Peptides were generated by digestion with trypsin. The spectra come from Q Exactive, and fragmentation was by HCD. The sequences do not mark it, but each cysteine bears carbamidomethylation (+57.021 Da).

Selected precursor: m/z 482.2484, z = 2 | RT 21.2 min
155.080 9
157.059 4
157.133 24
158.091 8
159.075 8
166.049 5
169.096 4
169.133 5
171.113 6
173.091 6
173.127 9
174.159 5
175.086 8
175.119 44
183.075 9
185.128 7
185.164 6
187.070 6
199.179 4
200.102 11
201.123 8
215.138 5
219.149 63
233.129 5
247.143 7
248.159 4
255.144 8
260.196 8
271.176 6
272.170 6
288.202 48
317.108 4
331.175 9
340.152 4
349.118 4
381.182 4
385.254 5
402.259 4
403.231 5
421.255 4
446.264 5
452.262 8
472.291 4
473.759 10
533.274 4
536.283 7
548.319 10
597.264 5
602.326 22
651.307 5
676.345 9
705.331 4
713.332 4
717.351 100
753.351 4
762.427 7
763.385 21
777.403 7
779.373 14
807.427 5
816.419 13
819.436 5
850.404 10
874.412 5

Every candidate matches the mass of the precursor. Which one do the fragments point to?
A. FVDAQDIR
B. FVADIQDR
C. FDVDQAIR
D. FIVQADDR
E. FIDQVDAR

A

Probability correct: 98%
Assigned peaks:
y1-NH3: 158.091
internal DA-CO: 159.075
y1: 175.119
internal DA: 187.070
internal AQ: 200.102
a2: 219.149
b2: 247.143
y2-NH3: 271.176
y2: 288.202
y3: 403.231
y5: 602.326
y6: 717.351
y7: 816.419